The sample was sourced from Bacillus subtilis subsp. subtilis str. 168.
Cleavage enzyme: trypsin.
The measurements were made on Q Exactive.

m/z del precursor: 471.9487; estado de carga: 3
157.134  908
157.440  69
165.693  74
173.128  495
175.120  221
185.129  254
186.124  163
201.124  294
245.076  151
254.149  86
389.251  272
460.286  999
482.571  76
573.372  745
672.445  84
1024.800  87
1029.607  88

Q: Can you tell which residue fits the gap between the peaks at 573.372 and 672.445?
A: The observed gap, 99.073, agrees with the residue mass of valine (V), 99.068.

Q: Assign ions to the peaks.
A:
157.134: a2
173.128: internal-LS-CO
175.120: y1
185.129: b2
186.124: y3-H2O^2+
201.124: internal-LS
245.076: internal-DE
254.149: b3-H2O
389.251: y3
460.286: y4
573.372: y5
672.445: y6
1029.607: y9

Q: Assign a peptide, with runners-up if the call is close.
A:
- ALSILDEVIATIR - confident

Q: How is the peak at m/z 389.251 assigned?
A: The annotation at m/z 389.251 is y3, which stands for the last 3 residues (TIR), charge 1+.

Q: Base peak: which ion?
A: The ion y4 gives the peak at m/z 460.286; it corresponds to the last 4 residues (ATIR), charge 1+.